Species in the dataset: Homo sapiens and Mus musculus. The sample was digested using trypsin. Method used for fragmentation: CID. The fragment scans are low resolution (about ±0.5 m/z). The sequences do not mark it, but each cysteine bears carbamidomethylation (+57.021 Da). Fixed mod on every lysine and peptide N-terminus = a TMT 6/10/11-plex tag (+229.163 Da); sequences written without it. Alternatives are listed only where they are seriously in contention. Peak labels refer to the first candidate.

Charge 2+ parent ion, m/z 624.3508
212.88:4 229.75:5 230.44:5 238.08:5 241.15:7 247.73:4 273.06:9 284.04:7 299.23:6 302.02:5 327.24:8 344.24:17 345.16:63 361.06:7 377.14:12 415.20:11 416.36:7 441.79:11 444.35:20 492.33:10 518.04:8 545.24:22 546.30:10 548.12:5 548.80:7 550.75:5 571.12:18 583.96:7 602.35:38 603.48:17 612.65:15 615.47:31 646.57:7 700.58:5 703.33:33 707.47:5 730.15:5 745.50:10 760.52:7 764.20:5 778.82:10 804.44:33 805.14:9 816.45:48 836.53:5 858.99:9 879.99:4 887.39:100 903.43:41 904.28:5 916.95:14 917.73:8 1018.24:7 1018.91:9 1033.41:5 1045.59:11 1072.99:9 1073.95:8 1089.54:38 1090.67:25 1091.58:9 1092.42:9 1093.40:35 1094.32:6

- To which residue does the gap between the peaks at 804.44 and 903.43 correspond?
  The peaks are 98.99 apart, matching valine (V) with residue mass 99.07.

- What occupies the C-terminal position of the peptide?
  R = arginine.

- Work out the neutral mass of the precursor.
  1246.687 Da, calculated as (m/z − 1.00728) × 2.

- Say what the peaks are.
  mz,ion
273.06,y4^2
345.16,b1
361.06,y2
415.20,y3-17
444.35,b2
545.24,b3 or y4
602.35,y5
603.48,y5 isotope
615.47,precursor-18^2
703.33,y6
804.44,y7
816.45,b6
887.39,b7
903.43,y8
904.28,y8 isotope

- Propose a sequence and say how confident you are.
  DVTTGIAWR (confidence 99%)